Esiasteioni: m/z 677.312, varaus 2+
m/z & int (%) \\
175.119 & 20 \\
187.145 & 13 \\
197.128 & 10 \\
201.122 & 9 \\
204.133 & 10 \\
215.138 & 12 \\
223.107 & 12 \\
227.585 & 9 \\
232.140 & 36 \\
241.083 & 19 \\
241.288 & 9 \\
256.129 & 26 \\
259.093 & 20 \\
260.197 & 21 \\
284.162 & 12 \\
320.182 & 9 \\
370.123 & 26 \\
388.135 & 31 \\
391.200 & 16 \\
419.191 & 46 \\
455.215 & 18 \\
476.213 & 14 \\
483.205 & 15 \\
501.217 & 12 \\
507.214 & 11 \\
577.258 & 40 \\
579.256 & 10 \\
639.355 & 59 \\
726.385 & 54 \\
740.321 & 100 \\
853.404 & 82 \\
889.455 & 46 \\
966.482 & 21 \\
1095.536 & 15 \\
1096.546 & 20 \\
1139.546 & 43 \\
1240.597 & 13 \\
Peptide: EEEIIYTEDGR
ID confidence: firm
Alternatives: -
Modified residues: none; Molecular formula: C57H88N14O24; Calculated monoisotopic mass: 1352.6096 Da; Matched intensity: 50%; Protein match: UvrABC system protein C (uvrC, O67887); Organism: Aquifex aeolicus
Annotation:
175.119  y1
232.140  y2
241.083  b2-18
259.093  b2
370.123  b3-18
388.135  b3
476.213  y4
483.205  b4-18
501.217  b4
577.258  y5
740.321  y6
853.404  y7
966.482  y8
1095.536  y9
1096.546  y9 M+1
Looks chimeric with: ITSYYSPGGPGVR, charge 2, m/z 677.34; its peaks: b2 215.138, y7 639.355, y8 726.385, y9 889.455, y11 1139.546, y12 1240.597

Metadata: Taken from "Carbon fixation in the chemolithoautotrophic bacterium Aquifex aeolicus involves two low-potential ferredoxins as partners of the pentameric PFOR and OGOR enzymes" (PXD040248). organism=Aquifex aeolicus. Sample conditions: strain: VF5; material: cells; medium: SME mineral medium with thiosulfate under H2/CO2; time: late exponential phase; extract: total protein extract (5% SDS), S-Trap digestion. Cleaved with trypsin. The measurements used Q Exactive as the mass spectrometer and HCD for fragmentation.